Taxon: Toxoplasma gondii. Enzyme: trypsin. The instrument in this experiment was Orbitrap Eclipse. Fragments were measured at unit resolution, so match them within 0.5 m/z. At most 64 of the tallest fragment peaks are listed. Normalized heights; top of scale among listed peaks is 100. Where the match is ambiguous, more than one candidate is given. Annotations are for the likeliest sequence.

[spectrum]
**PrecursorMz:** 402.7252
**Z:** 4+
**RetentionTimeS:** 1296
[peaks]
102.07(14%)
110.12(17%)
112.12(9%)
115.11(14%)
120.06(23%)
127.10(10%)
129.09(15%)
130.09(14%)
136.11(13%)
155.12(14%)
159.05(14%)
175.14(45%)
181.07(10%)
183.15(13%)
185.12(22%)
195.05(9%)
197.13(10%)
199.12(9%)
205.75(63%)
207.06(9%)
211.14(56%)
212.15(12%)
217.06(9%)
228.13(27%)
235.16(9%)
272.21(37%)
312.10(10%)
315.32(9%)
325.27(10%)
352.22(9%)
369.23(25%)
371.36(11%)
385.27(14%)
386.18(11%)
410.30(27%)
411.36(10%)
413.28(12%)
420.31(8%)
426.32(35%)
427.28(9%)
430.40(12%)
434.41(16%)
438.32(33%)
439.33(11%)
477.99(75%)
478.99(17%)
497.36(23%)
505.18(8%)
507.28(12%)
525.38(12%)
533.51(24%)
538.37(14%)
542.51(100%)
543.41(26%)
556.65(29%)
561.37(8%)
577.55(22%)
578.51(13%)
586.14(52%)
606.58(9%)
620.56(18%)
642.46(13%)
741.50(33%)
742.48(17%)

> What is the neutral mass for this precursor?
M = (m/z − 1.00728) × 4 = 1606.872 Da.

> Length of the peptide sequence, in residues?
15 residues.

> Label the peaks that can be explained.
ion	m/z
y1	175.14
y2	272.21
y3	369.23
y4	426.32
y5	497.36
y7	741.50
y9^2	477.99
y10^2	542.51
y11^2	586.14
y12^2	642.46
b2	228.13
b3	325.27
b4	438.32
b5	525.38
b8^2	434.41
b12^2	620.56
y3-NH3	352.22
b2-NH3	211.14
b4-H2O	420.31
a4	410.30
immonium F	120.06
y4+i	427.28
b4+i	439.33
y7+i	742.48

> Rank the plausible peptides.
ARPLSEGRPFAGPPR - 0.99

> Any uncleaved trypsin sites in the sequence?
Count: 0.

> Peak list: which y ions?
y1, y2, y3, y4, y5, y7, y9, y10, y11 and y12.